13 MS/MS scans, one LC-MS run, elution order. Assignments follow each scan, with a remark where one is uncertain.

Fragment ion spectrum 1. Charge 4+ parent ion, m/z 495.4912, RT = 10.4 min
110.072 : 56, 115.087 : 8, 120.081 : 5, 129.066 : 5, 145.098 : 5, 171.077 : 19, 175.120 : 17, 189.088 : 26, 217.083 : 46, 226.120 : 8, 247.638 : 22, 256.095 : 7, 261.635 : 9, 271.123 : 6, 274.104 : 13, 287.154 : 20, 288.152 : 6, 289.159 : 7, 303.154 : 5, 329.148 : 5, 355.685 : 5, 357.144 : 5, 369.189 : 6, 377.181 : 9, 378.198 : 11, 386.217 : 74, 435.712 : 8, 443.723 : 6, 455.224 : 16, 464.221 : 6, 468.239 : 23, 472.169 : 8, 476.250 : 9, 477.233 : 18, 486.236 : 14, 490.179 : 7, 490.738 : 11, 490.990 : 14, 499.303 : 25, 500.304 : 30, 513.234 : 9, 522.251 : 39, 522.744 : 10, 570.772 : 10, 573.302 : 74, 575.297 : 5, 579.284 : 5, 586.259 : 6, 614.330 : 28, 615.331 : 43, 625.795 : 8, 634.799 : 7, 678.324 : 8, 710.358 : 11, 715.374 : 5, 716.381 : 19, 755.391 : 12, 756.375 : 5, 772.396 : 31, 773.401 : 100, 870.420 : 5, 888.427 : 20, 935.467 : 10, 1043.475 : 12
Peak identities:
immonium H	110.072
immonium F	120.081
y1	175.120
b4(2+)	261.635
b2-NH3	271.123
y5(2+)	287.154
b2	288.152
b5-H2O(2+)	303.154
y6(2+)	355.685
y3	377.181
y8(2+)	468.239
y4	476.250
y13(3+)	486.236
precursor-H2O(4+)	490.738
precursor-NH3(4+)	490.990
b9-H2O(2+)	513.234
b9(2+)	522.251
b10(2+)	570.772
y5	573.302
b11-H2O(2+)	625.795
b11(2+)	634.799
y12(2+)	678.324
y6	710.358
y8	935.467
b9	1043.475
Plausible peptides:
1. MRPHTGSFEPQHPVSDR picked at isotope +1	99%

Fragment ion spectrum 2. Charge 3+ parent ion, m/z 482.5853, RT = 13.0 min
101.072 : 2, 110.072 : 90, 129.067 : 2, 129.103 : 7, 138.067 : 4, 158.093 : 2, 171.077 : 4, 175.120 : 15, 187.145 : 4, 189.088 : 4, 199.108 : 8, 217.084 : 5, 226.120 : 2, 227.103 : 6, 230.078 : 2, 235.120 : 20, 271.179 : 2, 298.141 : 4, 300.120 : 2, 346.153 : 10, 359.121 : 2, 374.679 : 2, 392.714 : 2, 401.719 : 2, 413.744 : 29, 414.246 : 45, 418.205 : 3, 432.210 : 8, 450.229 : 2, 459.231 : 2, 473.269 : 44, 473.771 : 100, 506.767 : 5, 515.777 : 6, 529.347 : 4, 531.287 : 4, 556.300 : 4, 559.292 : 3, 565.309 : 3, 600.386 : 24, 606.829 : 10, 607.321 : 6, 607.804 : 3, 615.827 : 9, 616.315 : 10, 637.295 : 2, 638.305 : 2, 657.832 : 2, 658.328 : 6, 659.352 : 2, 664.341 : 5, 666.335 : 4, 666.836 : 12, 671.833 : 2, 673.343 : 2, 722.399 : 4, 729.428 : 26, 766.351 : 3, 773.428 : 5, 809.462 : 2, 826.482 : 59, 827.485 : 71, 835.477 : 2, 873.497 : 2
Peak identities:
y1-NH3	158.093
y1	175.120
a2	187.145
y3	418.205
y4	531.287
y11(2+)	666.335
y11(2+) M+1	666.836
y6	773.428
Plausible peptides:
1. LTNDEVNKLNER picked at isotope +1	45%
2. LTN(+0.98)DEVNKLNER	15%
Deamidation and a 13C precursor both add about 1 Da.

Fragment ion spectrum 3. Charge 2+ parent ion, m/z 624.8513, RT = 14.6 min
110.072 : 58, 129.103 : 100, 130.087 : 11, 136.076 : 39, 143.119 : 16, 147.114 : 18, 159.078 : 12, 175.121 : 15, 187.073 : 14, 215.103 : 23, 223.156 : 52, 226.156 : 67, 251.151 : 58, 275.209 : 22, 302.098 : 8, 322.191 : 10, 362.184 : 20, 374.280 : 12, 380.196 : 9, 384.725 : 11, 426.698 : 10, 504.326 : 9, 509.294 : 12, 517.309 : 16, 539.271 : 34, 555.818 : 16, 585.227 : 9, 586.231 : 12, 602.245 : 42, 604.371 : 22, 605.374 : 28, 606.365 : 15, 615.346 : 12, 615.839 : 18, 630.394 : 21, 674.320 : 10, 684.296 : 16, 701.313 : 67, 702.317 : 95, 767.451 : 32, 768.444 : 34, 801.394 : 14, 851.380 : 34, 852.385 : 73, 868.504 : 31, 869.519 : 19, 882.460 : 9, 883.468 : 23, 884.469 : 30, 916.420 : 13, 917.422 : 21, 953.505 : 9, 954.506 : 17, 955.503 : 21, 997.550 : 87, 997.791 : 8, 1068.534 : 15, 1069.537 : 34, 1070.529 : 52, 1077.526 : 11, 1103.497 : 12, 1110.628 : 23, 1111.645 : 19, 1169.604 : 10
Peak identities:
immonium H	110.072
y1	175.121
a2	223.156
b2	251.151
internal HLA	322.191
b3-H2O	362.184
b3	380.196
y5	517.309
y10(2+)	555.818
precursor-H2O(2+)	615.346
precursor-NH3(2+)	615.839
y6	630.394
y7	767.451
y8	868.504
y9	997.550
y10	1110.628
Plausible peptides:
1. HLETHLASLAR picked at isotope +1	99%

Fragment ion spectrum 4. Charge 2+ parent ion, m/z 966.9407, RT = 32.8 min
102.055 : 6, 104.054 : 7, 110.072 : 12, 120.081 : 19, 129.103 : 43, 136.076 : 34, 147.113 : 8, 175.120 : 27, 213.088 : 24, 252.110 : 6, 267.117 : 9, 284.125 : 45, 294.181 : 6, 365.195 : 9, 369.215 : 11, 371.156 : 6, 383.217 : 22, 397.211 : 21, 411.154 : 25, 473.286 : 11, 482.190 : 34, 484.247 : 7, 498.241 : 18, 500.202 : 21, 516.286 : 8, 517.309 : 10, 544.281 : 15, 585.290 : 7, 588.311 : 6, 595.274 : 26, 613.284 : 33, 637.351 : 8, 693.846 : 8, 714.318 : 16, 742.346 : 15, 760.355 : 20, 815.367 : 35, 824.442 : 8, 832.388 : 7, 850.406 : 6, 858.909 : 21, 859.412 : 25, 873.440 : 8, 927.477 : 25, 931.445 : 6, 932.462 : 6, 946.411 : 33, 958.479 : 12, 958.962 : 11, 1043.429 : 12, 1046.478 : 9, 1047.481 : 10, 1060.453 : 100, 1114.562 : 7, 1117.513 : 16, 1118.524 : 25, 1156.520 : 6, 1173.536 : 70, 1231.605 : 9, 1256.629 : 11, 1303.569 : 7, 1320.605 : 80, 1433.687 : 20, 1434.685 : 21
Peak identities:
a1	102.055
immonium M	104.054
immonium H	110.072
immonium F	120.081
y1	175.120
internal PD	213.088
internal PDA	284.125
internal SPDA	371.156
y3	383.217
internal PDAL	397.211
b4-H2O	411.154
b5-H2O	482.190
y4	498.241
b5	500.202
internal PDALF	544.281
a6	585.290
b6-H2O	595.274
b6	613.284
y6	714.318
b7-H2O	742.346
b7	760.355
y7	815.367
y15(2+)	858.909
y15(2+) M+1	859.412
b8	873.440
y8	946.411
y9-NH3	1043.429
y9	1060.453
b10	1118.524
y10-NH3	1156.520
y10	1173.536
y12	1433.687
y12 M+1	1434.685
Plausible peptides:
1. ESPDALFINMTTDDAHR	99%

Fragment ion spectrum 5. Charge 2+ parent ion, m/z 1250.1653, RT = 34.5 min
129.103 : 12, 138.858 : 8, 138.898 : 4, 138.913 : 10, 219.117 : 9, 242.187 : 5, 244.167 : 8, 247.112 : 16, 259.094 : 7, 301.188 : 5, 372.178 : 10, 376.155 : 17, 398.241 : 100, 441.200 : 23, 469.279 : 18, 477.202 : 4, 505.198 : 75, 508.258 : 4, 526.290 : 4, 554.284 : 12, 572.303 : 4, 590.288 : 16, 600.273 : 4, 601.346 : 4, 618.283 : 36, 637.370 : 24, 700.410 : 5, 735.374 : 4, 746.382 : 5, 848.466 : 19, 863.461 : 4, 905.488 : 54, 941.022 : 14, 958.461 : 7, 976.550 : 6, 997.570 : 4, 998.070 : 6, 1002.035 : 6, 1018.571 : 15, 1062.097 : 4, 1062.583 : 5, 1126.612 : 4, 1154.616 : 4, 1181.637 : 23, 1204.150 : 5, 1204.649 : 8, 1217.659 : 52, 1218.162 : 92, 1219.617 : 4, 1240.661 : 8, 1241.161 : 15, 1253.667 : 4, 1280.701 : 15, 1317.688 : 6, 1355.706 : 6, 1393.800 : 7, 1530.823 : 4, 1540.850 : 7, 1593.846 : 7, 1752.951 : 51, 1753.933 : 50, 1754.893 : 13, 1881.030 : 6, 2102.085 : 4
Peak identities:
y1-H2O	129.103
a2	219.117
internal IK	242.187
y2	244.167
b2	247.112
internal EE	259.094
y3	301.188
internal EEI	372.178
b3	376.155
y4	398.241
b4-CH4SO	441.200
y5	469.279
a4	477.202
b4	505.198
b5-CH4SO	554.284
a5	590.288
b5-H2O	600.273
b5	618.283
y7	637.370
internal PDFIVY	735.374
b6	746.382
y9	848.466
y10	905.488
y18(2+)	941.022
b8	958.461
y19(2+)	997.570
y19(2+) M+1	998.070
y11	1018.571
y21(2+)	1126.612
b10-CH4SO	1154.616
y12	1181.637
precursor-CH4SO(2+)	1217.659
precursor-CH4SO(2+) M+1	1218.162
precursor-H2O(2+)	1240.661
precursor-H2O(2+) M+1	1241.161
y13	1280.701
b11	1317.688
y14	1393.800
y15	1540.850
y17	1752.951
y18	1881.030
Plausible peptides:
1. M(+15.99)VEEIKPDFIVYIGPNPAAPGPK picked at isotope +1	99%

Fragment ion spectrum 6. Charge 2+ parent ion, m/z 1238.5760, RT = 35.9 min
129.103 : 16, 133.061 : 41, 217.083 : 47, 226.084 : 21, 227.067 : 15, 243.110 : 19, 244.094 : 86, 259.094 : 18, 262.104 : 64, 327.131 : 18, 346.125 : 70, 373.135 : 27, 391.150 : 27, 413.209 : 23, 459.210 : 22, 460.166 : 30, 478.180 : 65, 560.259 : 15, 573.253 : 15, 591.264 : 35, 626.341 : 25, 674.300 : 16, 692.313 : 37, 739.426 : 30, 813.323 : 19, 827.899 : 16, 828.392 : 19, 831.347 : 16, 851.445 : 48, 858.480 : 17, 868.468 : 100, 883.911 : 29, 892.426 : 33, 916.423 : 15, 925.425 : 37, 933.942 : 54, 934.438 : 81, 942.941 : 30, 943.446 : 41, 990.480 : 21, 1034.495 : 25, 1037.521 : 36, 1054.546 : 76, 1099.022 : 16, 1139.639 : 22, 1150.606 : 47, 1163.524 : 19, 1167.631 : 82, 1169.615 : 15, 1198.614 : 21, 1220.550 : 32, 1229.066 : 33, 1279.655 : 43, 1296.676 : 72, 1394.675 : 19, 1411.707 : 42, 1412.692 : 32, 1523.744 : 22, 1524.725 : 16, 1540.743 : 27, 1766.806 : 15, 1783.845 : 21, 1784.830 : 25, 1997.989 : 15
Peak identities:
y1	133.061
internal SE	217.083
b2-NH3	226.084
b2	243.110
y2-H2O	244.094
internal EE	259.094
y2	262.104
internal SEE	346.125
y3-H2O	373.135
y3	391.150
internal LSEE	459.210
y4-H2O	460.166
y4	478.180
y5-H2O	573.253
y5	591.264
b6	626.341
y6-H2O	674.300
y6	692.313
b7	739.426
b14(2+)	827.899
b8-NH3	851.445
b8	868.468
b15-NH3(2+)	883.911
b15(2+)	892.426
b16-H2O(2+)	933.942
b16-NH3(2+)	934.438
b16(2+)	942.941
b16(2+) M+1	943.446
b17-H2O(2+)	990.480
b18-NH3(2+)	1034.495
b9-NH3	1037.521
b9	1054.546
b19-NH3(2+)	1099.022
a10	1139.639
b10-NH3	1150.606
b20-NH3(2+)	1163.524
b10	1167.631
precursor-H2O(2+)	1229.066
b11-NH3	1279.655
b11	1296.676
b12-NH3	1394.675
b12	1411.707
b13	1540.743
b15-NH3	1766.806
b15	1783.845
b17	1997.989
Plausible peptides:
1. QNGLGRLEWLEDENETLSEEN picked at isotope +1	99%

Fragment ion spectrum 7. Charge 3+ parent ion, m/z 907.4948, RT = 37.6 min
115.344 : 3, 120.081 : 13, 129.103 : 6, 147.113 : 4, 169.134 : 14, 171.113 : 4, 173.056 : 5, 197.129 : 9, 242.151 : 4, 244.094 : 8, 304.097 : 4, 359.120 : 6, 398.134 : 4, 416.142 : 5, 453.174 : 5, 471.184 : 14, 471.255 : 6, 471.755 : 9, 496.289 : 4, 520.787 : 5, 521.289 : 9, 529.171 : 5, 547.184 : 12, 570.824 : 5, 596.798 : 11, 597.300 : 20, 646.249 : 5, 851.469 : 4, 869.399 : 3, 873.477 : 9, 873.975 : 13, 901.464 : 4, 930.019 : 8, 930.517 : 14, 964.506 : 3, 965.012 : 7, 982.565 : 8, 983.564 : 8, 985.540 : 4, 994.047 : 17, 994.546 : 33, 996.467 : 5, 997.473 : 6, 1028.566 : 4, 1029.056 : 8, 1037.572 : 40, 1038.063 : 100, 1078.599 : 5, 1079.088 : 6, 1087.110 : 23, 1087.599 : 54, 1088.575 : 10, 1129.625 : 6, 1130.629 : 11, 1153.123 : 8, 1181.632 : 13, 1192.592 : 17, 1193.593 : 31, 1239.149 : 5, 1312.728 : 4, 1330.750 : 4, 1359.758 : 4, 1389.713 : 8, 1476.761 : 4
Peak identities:
immonium F	120.081
y1-H2O	129.103
y1	147.113
b2	171.113
b3	242.151
y10(2+)	596.798
y10(2+) M+1	597.300
b10	982.565
b10 M+1	983.564
y8	996.467
y8 M+1	997.473
b11	1129.625
b11 M+1	1130.629
y10	1192.592
y10 M+1	1193.593
b13-NH3	1312.728
Plausible peptides:
1. VAAILKGDVDFISPVPVQDYDQLSK picked at isotope +3	70%

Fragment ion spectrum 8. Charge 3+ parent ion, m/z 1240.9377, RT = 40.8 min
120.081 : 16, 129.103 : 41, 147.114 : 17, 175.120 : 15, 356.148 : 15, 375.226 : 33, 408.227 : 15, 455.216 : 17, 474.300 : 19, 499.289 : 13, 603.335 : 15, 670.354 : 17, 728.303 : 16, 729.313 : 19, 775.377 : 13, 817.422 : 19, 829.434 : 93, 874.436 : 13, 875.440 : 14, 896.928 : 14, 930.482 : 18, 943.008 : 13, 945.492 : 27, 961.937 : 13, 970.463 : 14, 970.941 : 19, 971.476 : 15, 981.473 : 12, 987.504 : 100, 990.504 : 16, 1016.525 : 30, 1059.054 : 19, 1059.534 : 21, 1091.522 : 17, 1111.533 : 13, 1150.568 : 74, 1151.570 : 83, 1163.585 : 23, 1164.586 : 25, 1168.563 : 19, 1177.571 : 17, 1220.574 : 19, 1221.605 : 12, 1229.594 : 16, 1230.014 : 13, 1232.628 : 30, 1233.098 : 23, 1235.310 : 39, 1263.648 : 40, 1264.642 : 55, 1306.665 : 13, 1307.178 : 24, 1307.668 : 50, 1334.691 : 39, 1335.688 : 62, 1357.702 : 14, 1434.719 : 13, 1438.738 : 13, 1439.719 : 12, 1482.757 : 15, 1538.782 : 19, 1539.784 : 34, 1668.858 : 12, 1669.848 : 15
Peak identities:
immonium F	120.081
y1-H2O	129.103
y1	147.114
internal PEE	356.148
y3	375.226
internal PEEV	455.216
y4	474.300
b5	499.289
y5	603.335
b7	670.354
b8	817.422
y7	829.434
b9	874.436
b9 M+1	875.440
y8	930.482
b10	945.492
y9-NH3	970.463
y9	987.504
b11	1016.525
y10	1150.568
y10 M+1	1151.570
b12	1163.585
b12 M+1	1164.586
y11	1263.648
y11 M+1	1264.642
y12	1334.691
y12 M+1	1335.688
y14	1538.782
y14 M+1	1539.784
Plausible peptides:
1. AGLKEGNFGAAFGNVDENM(+15.99)LEGFALYGTPEEVVEK picked at isotope +2	50%
2. AGLKEGNFGAAFGN(+0.98)VDENM(+15.99)LEGFALYGTPEEVVEK picked at isotope +1	40%
3. AGLKEGNFGAAFGNVDEN(+0.98)M(+15.99)LEGFALYGTPEEVVEK picked at isotope +1	5%
Deamidation and a 13C precursor both add about 1 Da.

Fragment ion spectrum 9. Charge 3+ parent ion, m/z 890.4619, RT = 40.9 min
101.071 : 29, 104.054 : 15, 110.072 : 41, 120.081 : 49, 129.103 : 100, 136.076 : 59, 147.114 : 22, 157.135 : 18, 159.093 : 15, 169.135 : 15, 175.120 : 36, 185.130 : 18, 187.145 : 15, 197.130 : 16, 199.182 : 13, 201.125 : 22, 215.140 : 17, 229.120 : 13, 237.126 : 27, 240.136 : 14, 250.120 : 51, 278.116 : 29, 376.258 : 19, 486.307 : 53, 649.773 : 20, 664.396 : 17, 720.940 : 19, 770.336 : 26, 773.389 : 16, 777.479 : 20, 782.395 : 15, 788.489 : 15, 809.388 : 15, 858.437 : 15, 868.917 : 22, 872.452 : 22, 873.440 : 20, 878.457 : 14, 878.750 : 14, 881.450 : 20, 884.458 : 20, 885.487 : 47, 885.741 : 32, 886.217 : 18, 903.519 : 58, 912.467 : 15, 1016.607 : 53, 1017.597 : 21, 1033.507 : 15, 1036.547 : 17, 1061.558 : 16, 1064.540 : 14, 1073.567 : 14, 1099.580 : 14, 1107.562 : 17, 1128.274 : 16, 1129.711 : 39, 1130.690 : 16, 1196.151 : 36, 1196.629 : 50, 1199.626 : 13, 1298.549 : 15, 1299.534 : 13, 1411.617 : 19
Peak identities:
immonium Q	101.071
immonium F	120.081
y1-H2O	129.103
immonium Y	136.076
y1	147.114
a2	250.120
b2	278.116
y3	376.258
b10(2+)	649.773
b12(2+)	770.336
y7	788.489
precursor-NH3(3+)	884.458
y8	903.519
y9	1016.607
b10	1298.549
b11	1411.617
Plausible peptides:
1. NYTNEFRDEELQLIDDLAITKK picked at isotope +1	85%

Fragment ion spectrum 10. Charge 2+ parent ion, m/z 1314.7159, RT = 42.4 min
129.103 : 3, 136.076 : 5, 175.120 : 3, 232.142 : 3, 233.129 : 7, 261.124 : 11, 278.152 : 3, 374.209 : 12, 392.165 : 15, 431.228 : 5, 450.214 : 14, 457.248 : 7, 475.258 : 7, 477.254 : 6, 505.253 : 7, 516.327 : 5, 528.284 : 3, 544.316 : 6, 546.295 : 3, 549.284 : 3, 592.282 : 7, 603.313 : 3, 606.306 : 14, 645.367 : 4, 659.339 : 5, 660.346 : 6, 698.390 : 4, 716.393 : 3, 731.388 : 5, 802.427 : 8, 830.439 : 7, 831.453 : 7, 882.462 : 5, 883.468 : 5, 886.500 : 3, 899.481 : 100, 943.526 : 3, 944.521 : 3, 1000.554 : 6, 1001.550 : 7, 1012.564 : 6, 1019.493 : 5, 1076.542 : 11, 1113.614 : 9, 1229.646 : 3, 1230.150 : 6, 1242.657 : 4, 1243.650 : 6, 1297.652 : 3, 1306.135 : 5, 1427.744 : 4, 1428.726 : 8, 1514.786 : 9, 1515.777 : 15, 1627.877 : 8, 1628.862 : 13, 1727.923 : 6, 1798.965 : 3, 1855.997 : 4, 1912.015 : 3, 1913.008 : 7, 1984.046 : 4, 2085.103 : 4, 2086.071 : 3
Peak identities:
immonium Y	136.076
y1	175.120
y2	232.142
internal PY-CO	233.129
internal PY	261.124
internal LPY	374.209
b4	431.228
y4	450.214
internal PYLT	475.258
b5	544.316
internal PYLTA	546.295
y5	549.284
internal PYLTAG	603.313
y6	606.306
b6	645.367
b7-H2O	698.390
b7	716.393
y8	802.427
b9	830.439
y9-NH3	882.462
b10-H2O	883.468
y9	899.481
b11	1000.554
b11 M+1	1001.550
y10	1012.564
b12	1113.614
y25(2+)	1229.646
y25(2+) M+1	1230.150
y12	1242.657
y12 M+1	1243.650
y14	1428.726
b16	1515.777
y16	1628.862
y17	1727.923
y18	1798.965
y19	1855.997
y20	1913.008
y21	1984.046
y22	2085.103
Plausible peptides:
1. GLPYLTAGGAVLSN(+0.98)AETLPPVGVSMGR	90%

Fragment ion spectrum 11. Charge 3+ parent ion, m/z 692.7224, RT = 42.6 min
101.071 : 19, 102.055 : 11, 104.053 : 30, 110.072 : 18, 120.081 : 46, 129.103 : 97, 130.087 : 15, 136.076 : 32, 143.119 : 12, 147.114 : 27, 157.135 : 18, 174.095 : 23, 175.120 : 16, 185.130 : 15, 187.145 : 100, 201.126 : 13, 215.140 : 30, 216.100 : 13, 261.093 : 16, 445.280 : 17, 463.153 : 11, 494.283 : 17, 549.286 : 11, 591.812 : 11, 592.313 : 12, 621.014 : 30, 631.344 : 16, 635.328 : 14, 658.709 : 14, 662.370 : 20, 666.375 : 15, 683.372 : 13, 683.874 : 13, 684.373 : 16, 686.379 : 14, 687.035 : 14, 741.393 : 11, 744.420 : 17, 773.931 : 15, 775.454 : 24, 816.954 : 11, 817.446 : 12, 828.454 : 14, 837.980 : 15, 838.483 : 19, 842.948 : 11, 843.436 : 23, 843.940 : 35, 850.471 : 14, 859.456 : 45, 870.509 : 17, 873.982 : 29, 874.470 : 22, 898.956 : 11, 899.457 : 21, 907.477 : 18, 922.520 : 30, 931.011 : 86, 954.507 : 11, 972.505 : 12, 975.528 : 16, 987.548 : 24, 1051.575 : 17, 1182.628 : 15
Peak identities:
immonium Q	101.071
immonium E	102.055
immonium F	120.081
y1-H2O	129.103
y1-NH3	130.087
y1	147.114
a2	187.145
b2	215.140
y4	445.280
y9(2+)	494.283
y17(3+)	621.014
y6	631.344
y18(3+)	658.709
b12(2+)	666.375
precursor-H2O(3+)	686.379
y14(2+)	773.931
b8	828.454
y15(2+)	837.980
y15(2+) M+1	838.483
y8	859.456
y17(2+)	931.011
b9	975.528
y9	987.548
Plausible peptides:
1. TIGEKGLEFLKDLADQGLK picked at isotope +1	99%

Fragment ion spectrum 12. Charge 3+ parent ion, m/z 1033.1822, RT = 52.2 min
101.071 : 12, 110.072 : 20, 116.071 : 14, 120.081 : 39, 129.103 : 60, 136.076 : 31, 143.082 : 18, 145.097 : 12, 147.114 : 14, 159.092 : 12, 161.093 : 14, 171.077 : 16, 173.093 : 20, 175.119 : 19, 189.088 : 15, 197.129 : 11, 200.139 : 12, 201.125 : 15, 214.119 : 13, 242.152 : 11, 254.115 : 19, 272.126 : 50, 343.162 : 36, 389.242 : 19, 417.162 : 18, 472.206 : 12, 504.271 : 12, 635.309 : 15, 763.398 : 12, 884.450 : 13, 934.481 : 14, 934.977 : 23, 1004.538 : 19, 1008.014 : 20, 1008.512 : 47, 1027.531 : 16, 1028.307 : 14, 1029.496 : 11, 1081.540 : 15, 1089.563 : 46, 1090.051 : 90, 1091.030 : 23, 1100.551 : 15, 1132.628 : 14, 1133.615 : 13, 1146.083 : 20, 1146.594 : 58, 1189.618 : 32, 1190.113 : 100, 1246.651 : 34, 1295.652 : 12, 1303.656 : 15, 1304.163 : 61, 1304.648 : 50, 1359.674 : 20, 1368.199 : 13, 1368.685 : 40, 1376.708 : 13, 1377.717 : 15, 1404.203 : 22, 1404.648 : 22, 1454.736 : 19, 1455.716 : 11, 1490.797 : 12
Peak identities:
immonium Q	101.071
immonium F	120.081
y1-H2O	129.103
immonium Y	136.076
internal TA-CO	145.097
y1	147.114
a2	161.093
b2-H2O	171.077
internal TA	173.093
b2	189.088
internal LS	201.125
internal LQ	242.152
b3-H2O	272.126
b4-H2O	343.162
y3	389.242
internal TAED	417.162
b5-H2O	472.206
y4	504.271
y5	635.309
y6	763.398
y14(2+)	884.450
y15(2+)	934.977
y8	1004.538
y16(2+)	1008.512
y17-NH3(2+)	1081.540
y17(2+)	1090.051
y9	1132.628
y18(2+)	1146.594
y19(2+)	1190.113
y20(2+)	1246.651
y21-NH3(2+)	1295.652
y21(2+)	1304.163
y11-NH3	1359.674
y22(2+)	1368.685
y11	1376.708
y11 M+1	1377.717
y23(2+)	1404.203
y24(2+)	1454.736
Plausible peptides:
1. STTAEDLSIYFTN(+0.98)YIEDKLQKMDLEK picked at isotope +1	80%
2. STTAEDLSIYFTNYIEDKLQ(+0.98)KMDLEK picked at isotope +1	5%

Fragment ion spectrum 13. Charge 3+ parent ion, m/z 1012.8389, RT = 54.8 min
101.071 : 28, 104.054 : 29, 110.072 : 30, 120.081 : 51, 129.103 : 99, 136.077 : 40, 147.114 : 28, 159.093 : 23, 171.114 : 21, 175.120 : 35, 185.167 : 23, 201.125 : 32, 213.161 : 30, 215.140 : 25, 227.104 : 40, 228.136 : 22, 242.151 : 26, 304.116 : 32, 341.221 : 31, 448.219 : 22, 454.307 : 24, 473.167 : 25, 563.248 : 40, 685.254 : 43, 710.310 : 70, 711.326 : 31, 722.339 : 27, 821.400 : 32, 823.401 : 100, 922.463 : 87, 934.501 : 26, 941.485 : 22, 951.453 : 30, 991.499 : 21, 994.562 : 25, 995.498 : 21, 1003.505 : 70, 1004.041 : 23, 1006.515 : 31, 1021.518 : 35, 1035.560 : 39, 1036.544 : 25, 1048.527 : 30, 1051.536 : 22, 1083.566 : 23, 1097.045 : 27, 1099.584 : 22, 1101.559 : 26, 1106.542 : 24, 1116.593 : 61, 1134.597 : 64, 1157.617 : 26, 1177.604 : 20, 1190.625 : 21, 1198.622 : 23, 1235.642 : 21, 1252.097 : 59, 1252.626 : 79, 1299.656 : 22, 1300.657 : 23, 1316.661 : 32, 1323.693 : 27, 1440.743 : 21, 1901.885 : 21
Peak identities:
immonium M	104.054
immonium H	110.072
immonium F	120.081
immonium Y	136.077
internal GL	171.114
y1	175.120
internal VL-CO	185.167
internal LS	201.125
internal VL	213.161
internal PE	227.104
internal AGL	242.151
y4	448.219
y5	563.248
y6	710.310
b7	722.339
b8	821.400
y7	823.401
y8	922.463
b9	934.501
b10-H2O	1003.505
b10	1021.518
y9	1035.560
b20(2+)	1106.542
b11-H2O	1116.593
b11	1134.597
y10	1198.622
y11	1299.656
y11 M+1	1300.657
Plausible peptides:
1. HPAGLMDVLSIPEMDETYLVLFDESGR picked at isotope +2	99%

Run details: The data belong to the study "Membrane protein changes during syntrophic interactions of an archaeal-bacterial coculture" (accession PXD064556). Species listed for the study: Nitratidesulfovibrio vulgaris str. Hildenborough and Methanococcus maripaludis S2. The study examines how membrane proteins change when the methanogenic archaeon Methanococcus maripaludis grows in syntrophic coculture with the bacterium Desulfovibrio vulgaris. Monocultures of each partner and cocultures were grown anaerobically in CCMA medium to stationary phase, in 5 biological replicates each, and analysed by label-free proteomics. Recorded for this sample: material: whole cells; medium: CCMA medium, anaerobic, 37 °C; time: stationary phase. Proteolysis was carried out with trypsin. Setup: Orbitrap Exploris 480, HCD.